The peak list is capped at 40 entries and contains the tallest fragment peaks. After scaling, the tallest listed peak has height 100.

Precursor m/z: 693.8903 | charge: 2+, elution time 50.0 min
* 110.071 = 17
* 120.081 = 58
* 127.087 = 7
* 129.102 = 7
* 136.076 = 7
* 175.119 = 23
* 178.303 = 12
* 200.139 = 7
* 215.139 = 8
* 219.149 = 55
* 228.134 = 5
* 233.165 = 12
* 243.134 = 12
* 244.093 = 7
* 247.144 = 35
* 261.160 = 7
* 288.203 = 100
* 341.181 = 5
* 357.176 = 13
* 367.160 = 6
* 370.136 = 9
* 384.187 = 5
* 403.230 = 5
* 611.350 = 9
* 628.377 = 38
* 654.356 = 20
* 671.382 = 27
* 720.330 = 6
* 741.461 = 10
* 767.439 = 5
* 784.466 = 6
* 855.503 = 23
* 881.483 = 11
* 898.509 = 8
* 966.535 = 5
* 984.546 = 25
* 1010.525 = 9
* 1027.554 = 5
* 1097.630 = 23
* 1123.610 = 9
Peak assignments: 175.12 = y1 | 288.20 = y2 | 403.23 = y3 | 671.38 = y5 | 784.47 = y6 | 898.51 = y7 | 1027.55 = y8 | 247.14 = b2 | 984.55 = b8 | 654.36 = y5-17 | 767.44 = y6-17 | 881.48 = y7-17 | 1010.53 = y8-17 | 1123.61 = y9-17 | 966.54 = b8-18 | 219.15 = a2 | 200.14 = int NL-28 | 215.14 = int LE-28 | 228.13 = int NL | 233.17 = int FL-28 | 243.13 = int LE | 244.09 = int EN | 261.16 = int FL | 357.18 = int LEN | 384.19 = int PK(+43.01)D | 120.08 = immonium F
Best candidate: VFLENLPK(+43.01)DIR
Probability: 0.75
Not ruled out: (+43.01)-VFLENLPKDIR 0.10
Protein's organism: Scylla paramamosain; Precursor neutral mass: 1385.766 Da

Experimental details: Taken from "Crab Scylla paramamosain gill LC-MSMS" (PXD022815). This one is from Scylla paramamosain. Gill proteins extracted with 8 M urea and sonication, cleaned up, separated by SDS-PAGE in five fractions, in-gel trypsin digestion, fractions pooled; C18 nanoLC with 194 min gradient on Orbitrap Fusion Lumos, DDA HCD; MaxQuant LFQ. Protease: trypsin. Instrument = Orbitrap Fusion Lumos; fragmentation = HCD.